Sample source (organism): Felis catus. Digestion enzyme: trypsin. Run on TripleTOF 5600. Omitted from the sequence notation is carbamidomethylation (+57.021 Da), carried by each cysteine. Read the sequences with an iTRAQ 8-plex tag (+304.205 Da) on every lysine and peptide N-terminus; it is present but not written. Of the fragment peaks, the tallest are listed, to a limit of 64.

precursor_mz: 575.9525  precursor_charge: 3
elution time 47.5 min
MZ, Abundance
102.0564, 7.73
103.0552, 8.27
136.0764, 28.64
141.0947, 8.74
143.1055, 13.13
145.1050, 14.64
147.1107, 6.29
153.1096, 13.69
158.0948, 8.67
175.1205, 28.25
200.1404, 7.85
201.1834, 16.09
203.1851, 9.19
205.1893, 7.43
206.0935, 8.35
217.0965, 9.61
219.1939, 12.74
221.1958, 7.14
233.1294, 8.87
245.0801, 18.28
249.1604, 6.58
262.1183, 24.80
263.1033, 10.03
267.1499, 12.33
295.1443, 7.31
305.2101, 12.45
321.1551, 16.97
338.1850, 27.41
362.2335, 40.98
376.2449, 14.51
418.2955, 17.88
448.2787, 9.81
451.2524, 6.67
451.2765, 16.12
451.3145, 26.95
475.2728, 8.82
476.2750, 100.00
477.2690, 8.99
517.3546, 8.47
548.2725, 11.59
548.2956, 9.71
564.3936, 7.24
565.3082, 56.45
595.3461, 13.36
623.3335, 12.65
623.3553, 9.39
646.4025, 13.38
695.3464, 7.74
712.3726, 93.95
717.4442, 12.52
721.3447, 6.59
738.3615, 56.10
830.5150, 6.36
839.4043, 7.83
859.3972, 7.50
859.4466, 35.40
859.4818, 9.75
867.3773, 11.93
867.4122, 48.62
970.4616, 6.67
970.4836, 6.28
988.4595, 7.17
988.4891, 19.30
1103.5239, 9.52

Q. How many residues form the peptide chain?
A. Its length is 11 residues.

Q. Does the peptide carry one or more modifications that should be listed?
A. No modification to report.

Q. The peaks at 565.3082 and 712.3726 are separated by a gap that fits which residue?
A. Peak-to-peak difference 147.0644; matches phenylalanine (F), residue mass 147.0684.

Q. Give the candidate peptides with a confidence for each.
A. GNFDEFFNLYR
Conf.: 99%

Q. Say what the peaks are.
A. 175.1205 y1 +R; 338.1850 y2 +Y; 565.3082 y4 +NL; 712.3726 y5 +F; 859.4466 y6 +F; 988.4891 y7 +E; 1103.5239 y8 +D; 362.2335 b1 +G; 476.2750 b2 +N; 623.3553 b3 +F; 738.3615 b4 +D; 867.4122 b5 +E; 158.0948 y1-NH3; 321.1551 y2-NH3; 548.2725 y4-NH3; 695.3464 y5-NH3; 970.4836 y7-H2O; 721.3447 b4-NH3; 448.2787 a2; 595.3461 a3; 262.1183 internal NF; 263.1033 internal FD; 267.1499 internal FF-CO; 295.1443 internal FF; 102.0564 imm E; 136.0764 imm Y; 305.2101 cleaved tag

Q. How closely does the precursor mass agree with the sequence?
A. The mass error is -6.3 ppm, as the calculated m/z is 575.9561.

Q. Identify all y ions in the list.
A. y1, y2, y4, y5, y6, y7 and y8.